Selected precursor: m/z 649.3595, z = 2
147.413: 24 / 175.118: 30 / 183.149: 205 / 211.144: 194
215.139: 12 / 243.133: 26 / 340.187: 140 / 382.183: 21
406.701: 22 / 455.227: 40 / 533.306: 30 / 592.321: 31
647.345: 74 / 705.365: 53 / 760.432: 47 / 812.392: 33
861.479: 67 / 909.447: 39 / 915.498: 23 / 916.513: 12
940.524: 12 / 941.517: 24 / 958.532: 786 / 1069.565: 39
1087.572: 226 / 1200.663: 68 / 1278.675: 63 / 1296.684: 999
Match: PLEPTLNGTVTR - firm
Chemical formula: C56H96N16O19
Precursor mass error: +0.5 ppm
Explained intensity: 59%
Backbone bonds with an ion: 8 of 11
Protein: Cold shock domain-containing protein E1 (LOC113501721, A0A7E5WEA3)
Species: Trichoplusia ni
Order taken from the database: G8-T11
Fragment ions:
y1: 175.118
a2: 183.149
b2: 211.144
TL internal: 215.139
LE internal: 243.133
b3: 340.187
y5: 533.306
y11-NH3++: 592.321
y6: 647.345
y7: 760.432
y8: 861.479
y9-H2O: 940.524
y9: 958.532
y10-H2O: 1069.565
y10: 1087.572
y11: 1200.663

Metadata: The study's record names Spodoptera frugiperda and Trichoplusia ni. Recorded for this sample: strain: High Five; material: cells; extract: tryptic peptides, high pH reversed-phase prefractionated; method: MaxQuant Andromeda peak list, HCD FTMS. Peptides were produced with trypsin as the protease. Processing: isotope clusters collapsed and converted to charge 1; other peaks left as measured.